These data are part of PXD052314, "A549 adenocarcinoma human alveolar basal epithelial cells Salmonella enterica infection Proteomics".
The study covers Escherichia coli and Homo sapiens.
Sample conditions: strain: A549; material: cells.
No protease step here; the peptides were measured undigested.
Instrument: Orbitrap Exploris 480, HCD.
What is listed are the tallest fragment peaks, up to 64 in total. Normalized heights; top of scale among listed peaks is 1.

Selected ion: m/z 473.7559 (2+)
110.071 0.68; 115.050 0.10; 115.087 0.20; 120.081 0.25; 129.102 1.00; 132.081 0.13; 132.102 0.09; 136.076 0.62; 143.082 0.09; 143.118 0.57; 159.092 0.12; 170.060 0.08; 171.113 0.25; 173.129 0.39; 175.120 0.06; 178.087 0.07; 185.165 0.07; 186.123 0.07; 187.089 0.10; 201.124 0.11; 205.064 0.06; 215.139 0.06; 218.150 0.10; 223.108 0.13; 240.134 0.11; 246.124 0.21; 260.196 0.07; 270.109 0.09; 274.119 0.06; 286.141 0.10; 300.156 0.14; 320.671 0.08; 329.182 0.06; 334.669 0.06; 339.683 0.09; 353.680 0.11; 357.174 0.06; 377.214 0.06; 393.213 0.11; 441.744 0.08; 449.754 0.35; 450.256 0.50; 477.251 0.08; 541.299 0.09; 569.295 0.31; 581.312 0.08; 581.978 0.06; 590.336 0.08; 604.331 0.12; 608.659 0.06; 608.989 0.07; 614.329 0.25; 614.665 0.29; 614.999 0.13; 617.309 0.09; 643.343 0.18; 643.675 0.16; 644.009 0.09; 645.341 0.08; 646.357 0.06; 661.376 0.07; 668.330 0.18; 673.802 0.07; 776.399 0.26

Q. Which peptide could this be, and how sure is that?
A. AVDALMQKA
Est. probability: 0.99

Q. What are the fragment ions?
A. {"a2": 143.118, "b2": 171.113, "y2-NH3": 201.124, "y2": 218.150, "b3": 286.141, "y3-NH3": 329.182, "b4": 357.174, "y4": 477.251, "y5": 590.336, "y6": 661.376, "y7": 776.399}

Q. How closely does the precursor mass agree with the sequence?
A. Expected m/z 473.7550; deviation +2.0 ppm.

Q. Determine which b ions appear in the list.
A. b2, b3 and b4.

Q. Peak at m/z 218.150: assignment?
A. Ion: y2. m/z: 218.150. Corresponds to the last 2 residues (KA), charge 1+.